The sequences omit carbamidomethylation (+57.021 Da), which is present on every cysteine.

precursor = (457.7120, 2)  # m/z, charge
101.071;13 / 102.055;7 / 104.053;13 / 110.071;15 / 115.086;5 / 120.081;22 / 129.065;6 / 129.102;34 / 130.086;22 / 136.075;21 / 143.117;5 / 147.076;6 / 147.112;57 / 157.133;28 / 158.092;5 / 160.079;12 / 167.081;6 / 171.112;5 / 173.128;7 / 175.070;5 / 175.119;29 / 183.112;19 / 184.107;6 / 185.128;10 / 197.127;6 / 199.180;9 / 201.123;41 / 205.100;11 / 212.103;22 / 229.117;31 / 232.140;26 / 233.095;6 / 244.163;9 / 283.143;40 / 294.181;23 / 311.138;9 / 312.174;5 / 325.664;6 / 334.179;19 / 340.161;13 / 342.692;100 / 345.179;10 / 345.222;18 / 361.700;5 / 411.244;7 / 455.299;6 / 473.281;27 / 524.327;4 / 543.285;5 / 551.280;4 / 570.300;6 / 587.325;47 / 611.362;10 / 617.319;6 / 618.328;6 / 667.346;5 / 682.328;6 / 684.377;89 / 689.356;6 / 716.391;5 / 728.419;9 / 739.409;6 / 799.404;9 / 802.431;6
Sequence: MTMLSM[Oxidation]GK, 75%; else MTM[Oxidation]LSMGK, 10%
Localization is not certain.
Neutral mass: 913.409 Da
Peak identities (best match): 104.053 = M immonium; 129.102 = y1-H2O; 130.086 = y1-NH3; 147.112 = y1; 205.100 = a2; 233.095 = b2; 551.280 = y5; 618.328 = y6-CH4SO; 682.328 = y6

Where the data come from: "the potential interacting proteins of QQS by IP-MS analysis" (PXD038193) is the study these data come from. The origin of the sample is Arabidopsis thaliana. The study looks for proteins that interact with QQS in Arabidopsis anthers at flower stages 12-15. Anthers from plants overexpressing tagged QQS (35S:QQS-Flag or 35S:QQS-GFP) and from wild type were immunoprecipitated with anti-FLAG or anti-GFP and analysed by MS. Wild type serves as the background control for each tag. Protease for the digest: trypsin. The fragmentation method was HCD, and the measurements were made on LTQ.